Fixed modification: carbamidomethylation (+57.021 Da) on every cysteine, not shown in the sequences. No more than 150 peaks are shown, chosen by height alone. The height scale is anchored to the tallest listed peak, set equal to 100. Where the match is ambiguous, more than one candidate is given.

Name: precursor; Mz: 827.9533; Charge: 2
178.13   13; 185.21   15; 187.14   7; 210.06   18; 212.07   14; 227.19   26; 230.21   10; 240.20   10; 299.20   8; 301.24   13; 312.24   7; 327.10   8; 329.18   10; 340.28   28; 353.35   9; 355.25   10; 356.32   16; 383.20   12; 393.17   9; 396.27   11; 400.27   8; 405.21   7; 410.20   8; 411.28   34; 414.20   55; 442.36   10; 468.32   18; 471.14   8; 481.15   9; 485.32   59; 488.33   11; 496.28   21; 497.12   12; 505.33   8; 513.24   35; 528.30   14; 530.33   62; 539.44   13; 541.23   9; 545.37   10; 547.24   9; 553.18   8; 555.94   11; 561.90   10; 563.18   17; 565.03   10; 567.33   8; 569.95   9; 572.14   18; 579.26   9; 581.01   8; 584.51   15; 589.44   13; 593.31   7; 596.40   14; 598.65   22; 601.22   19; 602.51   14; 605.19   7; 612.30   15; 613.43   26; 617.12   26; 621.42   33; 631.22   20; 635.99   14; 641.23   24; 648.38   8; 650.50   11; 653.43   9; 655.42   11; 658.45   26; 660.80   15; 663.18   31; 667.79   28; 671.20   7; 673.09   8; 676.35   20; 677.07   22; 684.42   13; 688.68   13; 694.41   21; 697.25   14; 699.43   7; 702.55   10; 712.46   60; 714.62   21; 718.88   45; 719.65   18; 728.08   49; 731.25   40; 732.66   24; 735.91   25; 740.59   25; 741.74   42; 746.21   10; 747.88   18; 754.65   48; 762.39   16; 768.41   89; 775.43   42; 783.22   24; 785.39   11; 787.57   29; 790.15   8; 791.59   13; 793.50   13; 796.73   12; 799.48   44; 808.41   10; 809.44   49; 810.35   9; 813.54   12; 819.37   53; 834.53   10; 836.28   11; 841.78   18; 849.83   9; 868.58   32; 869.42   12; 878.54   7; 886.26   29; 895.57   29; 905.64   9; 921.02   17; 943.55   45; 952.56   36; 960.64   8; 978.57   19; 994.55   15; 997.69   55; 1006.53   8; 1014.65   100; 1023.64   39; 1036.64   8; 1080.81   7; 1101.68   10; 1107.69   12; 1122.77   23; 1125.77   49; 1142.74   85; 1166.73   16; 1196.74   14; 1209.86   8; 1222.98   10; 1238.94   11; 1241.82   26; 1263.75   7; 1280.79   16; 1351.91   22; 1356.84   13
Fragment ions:
y5	530.33
y6 +K	658.45
y7 +E	787.57
y9 +GV	943.55
y10 +A	1014.65
y11 +K	1142.74
y12 +V	1241.82
y12++	621.42
y13 +D	1356.84
b2 +LA	185.21
b3 +N	299.20
b4 +D	414.20
b5 +V	513.24
b7 +KA	712.46
b9 +GV	868.58
b10 +E	997.69
b11 +K	1125.77
b4-H2O	396.27
b5-NH3	496.28
b7-H2O	694.41
b11-H2O	1107.69
a5	485.32
a6	613.43
a7	684.42
prec-H2O++	819.37
b9 13C	869.42
Best match: LANDVKAGVEKPELAT
Posterior probability: 0.99
Not ruled out: n/a
PTMs: none
Error: -1.0 ppm
Explained intensity: 31%
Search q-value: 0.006
Cleavage: one end was not made by the enzyme
Order not shown by the fragments: L1-A2, G8-V9, P12-T16

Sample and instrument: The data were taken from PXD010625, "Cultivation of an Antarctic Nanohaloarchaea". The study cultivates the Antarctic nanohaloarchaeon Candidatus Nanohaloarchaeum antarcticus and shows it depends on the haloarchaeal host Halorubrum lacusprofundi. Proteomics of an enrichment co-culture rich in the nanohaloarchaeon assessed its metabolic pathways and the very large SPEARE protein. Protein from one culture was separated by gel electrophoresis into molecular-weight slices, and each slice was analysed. Experimental condition: run type: fraction series; organism: Candidatus Nanohaloarchaeum antarcticus with Halorubrum lacusprofundi (enrichment co-culture); material: cells (whole cell protein extract); extract: SDS-PAGE gel slice, in-gel trypsin digest; fraction: gel slice above 315 kDa. The protein sample was treated with trypsin for digestion. The spectra were recorded on Orbitrap Fusion Lumos. Fragment tolerance: 0.5 m/z.